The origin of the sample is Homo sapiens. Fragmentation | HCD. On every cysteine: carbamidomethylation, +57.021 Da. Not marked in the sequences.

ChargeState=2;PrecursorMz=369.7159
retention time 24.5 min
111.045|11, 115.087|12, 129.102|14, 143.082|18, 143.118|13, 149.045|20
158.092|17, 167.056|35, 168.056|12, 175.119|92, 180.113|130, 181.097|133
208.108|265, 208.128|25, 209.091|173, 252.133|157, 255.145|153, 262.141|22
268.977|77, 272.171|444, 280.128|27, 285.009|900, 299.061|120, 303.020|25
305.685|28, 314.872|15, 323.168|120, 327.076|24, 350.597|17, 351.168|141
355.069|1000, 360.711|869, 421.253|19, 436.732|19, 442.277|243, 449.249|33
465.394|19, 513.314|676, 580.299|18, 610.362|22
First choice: QPAAVPR
Confidence: firm, 99%
Other candidates: none
Mods: none
Elemental formula: C32H55N11O9
Precursor mass error: -1.6 ppm
Bonds covered: 5 of 6
From protein: Histo-blood group ABO system transferase (ABO, P16442)
Location: 155-161
Measured neutral mass: 737.417 Da
Interpreted peaks:
- 175.12: y1
- 272.17: y2
- 442.28: y4
- 513.31: y5
- 610.36: y6
- 305.69: y6^2+
- 158.09: y1-NH3
- 255.15: y2-NH3
- 208.11: b2-H2O
- 209.09: b2-NH3
- 280.13: b3-NH3
- 351.17: b4-NH3
- 449.25: b5-H2O
- 360.71: parent-H2O^2+
- 115.09: internal AA-CO
- 143.08: internal AA